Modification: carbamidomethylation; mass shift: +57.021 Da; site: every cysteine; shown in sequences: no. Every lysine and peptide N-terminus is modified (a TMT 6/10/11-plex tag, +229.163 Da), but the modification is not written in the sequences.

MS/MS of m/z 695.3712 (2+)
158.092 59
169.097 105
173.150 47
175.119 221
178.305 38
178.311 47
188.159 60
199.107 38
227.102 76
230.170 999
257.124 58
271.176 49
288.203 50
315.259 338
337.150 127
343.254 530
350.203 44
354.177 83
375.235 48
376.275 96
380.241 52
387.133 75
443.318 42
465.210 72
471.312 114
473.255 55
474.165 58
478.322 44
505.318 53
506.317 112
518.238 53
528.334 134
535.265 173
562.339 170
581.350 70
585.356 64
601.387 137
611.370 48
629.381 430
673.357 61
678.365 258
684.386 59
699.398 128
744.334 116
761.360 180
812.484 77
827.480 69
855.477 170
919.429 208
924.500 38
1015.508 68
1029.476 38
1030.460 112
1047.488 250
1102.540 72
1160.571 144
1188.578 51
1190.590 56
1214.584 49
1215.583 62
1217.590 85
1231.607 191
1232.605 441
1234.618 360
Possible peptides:
* LQGTPECSLR - 99%
Elemental formula: C55[13C]4H101N16[15N]O19S
Precursor error: -0.5 ppm
Backbone bonds with an ion: 8 of 9
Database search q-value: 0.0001
Species: Mus musculus
Precursor neutral mass: 1388.728 Da
Annotation: 175.12 y1, 288.20 y2, 375.24 y3, 535.27 y4, 761.36 y6, 919.43 y8, 1047.49 y9, 343.25 b1, 471.31 b2, 528.33 b3, 629.38 b4, 855.48 b6, 1015.51 b7, 1102.54 b8, 158.09 y1-NH3, 271.18 y2-NH3, 518.24 y4-NH3, 744.33 y6-NH3, 1029.48 y9-H2O, 1030.46 y9-NH3, 611.37 b4-H2O, 315.26 a1, 443.32 a2, 601.39 a4, 827.48 a6, 199.11 int TP, 227.10 int PE, 387.13 int PEC, 474.17 int PECS, 230.17 cleaved tag

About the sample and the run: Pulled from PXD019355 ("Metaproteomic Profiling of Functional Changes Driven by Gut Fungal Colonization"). The sample originates from Mus musculus. Digestion was done with trypsin. The mass spectrometer used was Orbitrap Fusion Lumos, with HCD as the fragmentation method.